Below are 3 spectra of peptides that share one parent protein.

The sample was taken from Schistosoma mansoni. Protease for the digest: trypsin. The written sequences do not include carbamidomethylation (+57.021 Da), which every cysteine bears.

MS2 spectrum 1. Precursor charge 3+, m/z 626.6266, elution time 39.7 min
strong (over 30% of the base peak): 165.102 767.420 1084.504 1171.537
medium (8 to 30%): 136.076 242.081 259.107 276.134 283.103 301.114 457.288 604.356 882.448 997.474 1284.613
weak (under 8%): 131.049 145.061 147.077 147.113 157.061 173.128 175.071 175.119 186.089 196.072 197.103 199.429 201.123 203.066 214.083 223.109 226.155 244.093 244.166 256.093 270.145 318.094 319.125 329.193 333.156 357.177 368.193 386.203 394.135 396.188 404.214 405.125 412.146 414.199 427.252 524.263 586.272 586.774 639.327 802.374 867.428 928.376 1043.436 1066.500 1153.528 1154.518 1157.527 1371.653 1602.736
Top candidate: FQGSSSISSDDYFGRPK [99%]
Fragment ions: 147.11 is y1 +K, 244.17 is y2 +P, 457.29 is y4 +GR, 604.36 is y5 +F, 767.42 is y6 +Y, 882.45 is y7 +D, 997.47 is y8 +D, 1084.50 is y9 +S, 1171.54 is y10 +S, 586.27 is y10^2+, 1284.61 is y11 +I, 1371.65 is y12 +S, 1602.74 is y15 +GSS, 276.13 is b2 +FQ, 333.16 is b3 +G, 226.16 is y2-H2O, 1066.50 is y9-H2O, 1153.53 is y10-H2O, 1154.52 is y10-NH3, 259.11 is b2-NH3, 145.06 is internal GS, 147.08 is internal SS-CO, 157.06 is internal SS-H2O, 173.13 is internal SI-CO, 175.07 is internal SS, 186.09 is internal QG, 201.12 is internal SI, 203.07 is internal SD, 318.09 is internal SDD, 319.13 is internal GSSS, 405.13 is internal SSDD, 524.26 is internal YFGR, 136.08 is imm(Y)

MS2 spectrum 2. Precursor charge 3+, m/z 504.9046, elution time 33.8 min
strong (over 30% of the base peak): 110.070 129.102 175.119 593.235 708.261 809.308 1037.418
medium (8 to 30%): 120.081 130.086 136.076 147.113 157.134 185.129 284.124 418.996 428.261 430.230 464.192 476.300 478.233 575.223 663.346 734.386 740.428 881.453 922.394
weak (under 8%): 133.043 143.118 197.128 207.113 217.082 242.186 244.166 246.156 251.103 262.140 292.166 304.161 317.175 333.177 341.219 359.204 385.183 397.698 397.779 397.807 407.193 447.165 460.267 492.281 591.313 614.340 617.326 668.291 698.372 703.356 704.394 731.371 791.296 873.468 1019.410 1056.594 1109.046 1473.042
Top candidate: LAYKDITDECER [99%]
Fragment ions: 175.12 is y1 +R, 304.16 is y2 +E, 464.19 is y3 +C, 593.24 is y4 +E, 708.26 is y5 +D, 809.31 is y6 +T, 922.39 is y7 +I, 1037.42 is y8 +D, 185.13 is b2 +LA, 591.31 is b5 +YKD, 704.39 is b6 +I, 447.17 is y3-NH3, 575.22 is y4-H2O, 791.30 is y6-H2O, 1019.41 is y8-H2O, 157.13 is a2, 217.08 is internal TD, 292.17 is internal YK, 407.19 is internal YKD, 478.23 is internal AYKD, 133.04 is imm(C(cam)), 136.08 is imm(Y)

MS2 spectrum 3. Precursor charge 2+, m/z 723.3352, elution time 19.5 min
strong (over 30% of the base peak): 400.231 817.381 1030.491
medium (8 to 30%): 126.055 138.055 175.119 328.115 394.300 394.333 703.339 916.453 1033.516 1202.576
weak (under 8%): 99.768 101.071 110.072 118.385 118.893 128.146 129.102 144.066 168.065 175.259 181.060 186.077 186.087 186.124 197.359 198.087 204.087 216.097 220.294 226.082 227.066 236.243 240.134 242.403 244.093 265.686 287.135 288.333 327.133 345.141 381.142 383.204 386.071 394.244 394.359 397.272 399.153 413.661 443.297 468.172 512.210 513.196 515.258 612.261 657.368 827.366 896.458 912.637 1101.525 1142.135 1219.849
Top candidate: QDTANVNSTDPQR [99%]
Fragment ions: 175.12 is y1 +R, 400.23 is y3 +PQ, 515.26 is y4 +D, 703.34 is y6 +ST, 817.38 is y7 +N, 916.45 is y8 +V, 1030.49 is y9 +N, 1101.53 is y10 +A, 1202.58 is y11 +T, 244.09 is b2 +QD, 345.14 is b3 +T, 383.20 is y3-NH3, 226.08 is b2-H2O, 227.07 is b2-NH3, 327.13 is b3-H2O, 328.12 is b3-NH3, 399.15 is b4-NH3, 512.21 is b5-H2O, 513.20 is b5-NH3, 612.26 is b6-NH3, 101.07 is a1, 216.10 is a2, 186.09 is internal AN, 287.14 is internal TAN

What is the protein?
Putative arf gtpase-activating protein (A0A3Q0KTV1).

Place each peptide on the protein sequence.
LAYKDITDECER (272-283), QDTANVNSTDPQR (284-296), FQGSSSISSDDYFGRPK (472-488).

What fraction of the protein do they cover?
Coverage = 42/532 residues = 8%.